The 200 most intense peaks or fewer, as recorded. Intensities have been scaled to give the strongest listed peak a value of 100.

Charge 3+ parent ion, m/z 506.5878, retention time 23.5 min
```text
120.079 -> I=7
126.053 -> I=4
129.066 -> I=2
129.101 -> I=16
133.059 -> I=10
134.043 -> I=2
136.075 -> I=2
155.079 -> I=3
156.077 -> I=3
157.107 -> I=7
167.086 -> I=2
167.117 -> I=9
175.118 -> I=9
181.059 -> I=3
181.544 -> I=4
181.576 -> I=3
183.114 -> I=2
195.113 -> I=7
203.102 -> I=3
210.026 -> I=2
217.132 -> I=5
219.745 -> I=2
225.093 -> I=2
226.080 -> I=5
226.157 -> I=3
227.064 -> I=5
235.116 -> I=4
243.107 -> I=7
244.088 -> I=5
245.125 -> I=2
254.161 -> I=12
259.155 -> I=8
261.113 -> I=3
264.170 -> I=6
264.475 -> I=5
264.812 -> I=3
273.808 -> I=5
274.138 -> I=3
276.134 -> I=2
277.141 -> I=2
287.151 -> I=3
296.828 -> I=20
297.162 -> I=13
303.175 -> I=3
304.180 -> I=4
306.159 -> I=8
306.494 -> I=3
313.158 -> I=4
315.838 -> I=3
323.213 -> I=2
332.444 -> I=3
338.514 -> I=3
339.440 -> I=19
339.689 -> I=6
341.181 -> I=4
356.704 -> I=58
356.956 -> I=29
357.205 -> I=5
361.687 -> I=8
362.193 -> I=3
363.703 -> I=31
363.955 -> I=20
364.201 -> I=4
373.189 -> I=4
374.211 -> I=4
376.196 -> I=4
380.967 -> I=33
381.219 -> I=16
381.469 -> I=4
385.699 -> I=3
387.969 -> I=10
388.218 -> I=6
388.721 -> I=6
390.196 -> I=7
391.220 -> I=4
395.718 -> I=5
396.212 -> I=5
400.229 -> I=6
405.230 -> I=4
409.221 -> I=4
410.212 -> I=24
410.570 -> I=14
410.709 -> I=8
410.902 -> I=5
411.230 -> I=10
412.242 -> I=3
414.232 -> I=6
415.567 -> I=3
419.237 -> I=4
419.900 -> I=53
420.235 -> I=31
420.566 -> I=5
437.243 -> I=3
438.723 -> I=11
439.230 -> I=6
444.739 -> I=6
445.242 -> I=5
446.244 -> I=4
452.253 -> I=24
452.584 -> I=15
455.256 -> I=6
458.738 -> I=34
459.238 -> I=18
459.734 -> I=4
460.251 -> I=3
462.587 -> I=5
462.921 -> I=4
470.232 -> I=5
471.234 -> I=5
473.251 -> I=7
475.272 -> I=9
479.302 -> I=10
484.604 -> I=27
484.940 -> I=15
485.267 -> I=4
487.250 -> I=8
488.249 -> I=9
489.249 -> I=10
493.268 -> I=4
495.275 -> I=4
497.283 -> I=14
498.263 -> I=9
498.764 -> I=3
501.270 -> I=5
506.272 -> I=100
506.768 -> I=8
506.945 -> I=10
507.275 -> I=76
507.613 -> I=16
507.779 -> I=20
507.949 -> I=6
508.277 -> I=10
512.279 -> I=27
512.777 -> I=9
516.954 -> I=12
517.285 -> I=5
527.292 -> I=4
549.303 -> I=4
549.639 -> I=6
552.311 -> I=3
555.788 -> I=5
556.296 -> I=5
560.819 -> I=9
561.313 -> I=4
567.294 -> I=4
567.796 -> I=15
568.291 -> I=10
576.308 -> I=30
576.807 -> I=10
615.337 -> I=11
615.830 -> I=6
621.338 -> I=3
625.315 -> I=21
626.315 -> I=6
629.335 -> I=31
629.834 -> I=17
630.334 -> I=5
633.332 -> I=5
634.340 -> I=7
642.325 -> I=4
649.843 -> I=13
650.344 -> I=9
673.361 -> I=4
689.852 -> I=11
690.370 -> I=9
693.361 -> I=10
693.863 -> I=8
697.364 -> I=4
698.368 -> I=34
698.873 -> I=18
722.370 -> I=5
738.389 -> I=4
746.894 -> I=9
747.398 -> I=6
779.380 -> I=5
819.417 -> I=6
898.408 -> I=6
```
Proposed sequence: GHHRHPPPPPFQN
Posterior probability: 0.99
Alternative assignments: -
PTMs: none | Elemental formula: C69H96N24O16 | Monoisotopic mass: 1516.7436 Da | Precursor error: -1.3 ppm | Matched intensity: 15% | Bond coverage: 9 of 12 | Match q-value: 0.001 | Residues the ladder does not order: G1-H3
Fragment annotation: [(120.079, "imm F"), (133.059, "y1"), (313.158, "b5^2+"), (361.687, "b6^2+"), (396.212, "y10^3+"), (410.212, "b7^2+"), (458.738, "b8^2+"), (459.238, "b8^2+ M+1"), (470.232, "b4-H2O"), (488.249, "b4"), (498.263, "b9-H2O^2+"), (498.764, "b9-H2O^2+ M+1"), (555.788, "b10^2+"), (625.315, "b5"), (626.315, "b5 M+1"), (629.335, "b11^2+"), (629.834, "b11^2+ M+1"), (630.334, "b11^2+ M+2"), (693.361, "b12^2+"), (693.863, "b12^2+ M+1"), (722.370, "b6"), (779.380, "y7-NH3"), (819.417, "b7")]

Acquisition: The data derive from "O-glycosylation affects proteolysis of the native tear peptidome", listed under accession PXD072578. organism=Homo sapiens. The peptides under study were measured in the absence of a protease digestion step. Instrument and fragmentation method: Orbitrap Eclipse, HCD.